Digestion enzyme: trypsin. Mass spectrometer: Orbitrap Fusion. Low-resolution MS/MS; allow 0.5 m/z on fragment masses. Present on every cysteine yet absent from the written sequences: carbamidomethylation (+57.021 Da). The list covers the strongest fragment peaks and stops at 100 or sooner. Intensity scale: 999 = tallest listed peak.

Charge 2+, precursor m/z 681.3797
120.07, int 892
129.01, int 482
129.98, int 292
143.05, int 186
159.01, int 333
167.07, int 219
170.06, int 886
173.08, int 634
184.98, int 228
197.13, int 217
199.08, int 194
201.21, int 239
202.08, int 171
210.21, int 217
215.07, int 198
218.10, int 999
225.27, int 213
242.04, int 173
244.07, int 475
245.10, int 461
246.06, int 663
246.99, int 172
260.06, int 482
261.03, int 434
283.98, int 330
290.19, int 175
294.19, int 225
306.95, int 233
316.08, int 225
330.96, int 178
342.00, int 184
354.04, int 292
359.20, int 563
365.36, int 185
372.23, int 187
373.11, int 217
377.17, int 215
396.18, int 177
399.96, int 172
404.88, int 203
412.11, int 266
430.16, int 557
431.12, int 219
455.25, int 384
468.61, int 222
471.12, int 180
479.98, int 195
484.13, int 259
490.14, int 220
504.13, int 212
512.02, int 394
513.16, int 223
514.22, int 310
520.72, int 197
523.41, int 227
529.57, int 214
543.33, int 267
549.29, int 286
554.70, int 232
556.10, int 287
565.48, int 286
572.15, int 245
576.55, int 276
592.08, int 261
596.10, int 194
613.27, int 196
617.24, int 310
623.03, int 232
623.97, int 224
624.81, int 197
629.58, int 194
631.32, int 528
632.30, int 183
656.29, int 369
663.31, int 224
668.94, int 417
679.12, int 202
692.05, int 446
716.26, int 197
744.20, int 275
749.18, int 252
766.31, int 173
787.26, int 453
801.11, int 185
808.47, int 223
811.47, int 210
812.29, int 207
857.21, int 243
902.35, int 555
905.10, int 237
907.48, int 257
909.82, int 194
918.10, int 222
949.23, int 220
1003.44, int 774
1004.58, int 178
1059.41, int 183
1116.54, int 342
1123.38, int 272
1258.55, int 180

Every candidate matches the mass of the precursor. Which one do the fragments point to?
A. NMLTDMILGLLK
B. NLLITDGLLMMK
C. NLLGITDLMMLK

A. Count the b and y ions that match: 12 for A, 2 for B and 2 for C.

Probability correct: 0.99
Fragment annotation:
m/z 260.06: y2
m/z 373.11: y3
m/z 430.16: y4
m/z 543.33: y5
m/z 656.29: y6
m/z 787.26: y7
m/z 902.35: y8
m/z 1003.44: y9
m/z 1116.54: y10
m/z 246.06: b2
m/z 359.20: b3
m/z 129.01: y1-H2O
m/z 242.04: y2-H2O
m/z 412.11: y4-H2O
m/z 342.00: b3-NH3
m/z 218.10: a2
m/z 330.96: a3
m/z 431.12: y4 13C
m/z 1004.58: y9 13C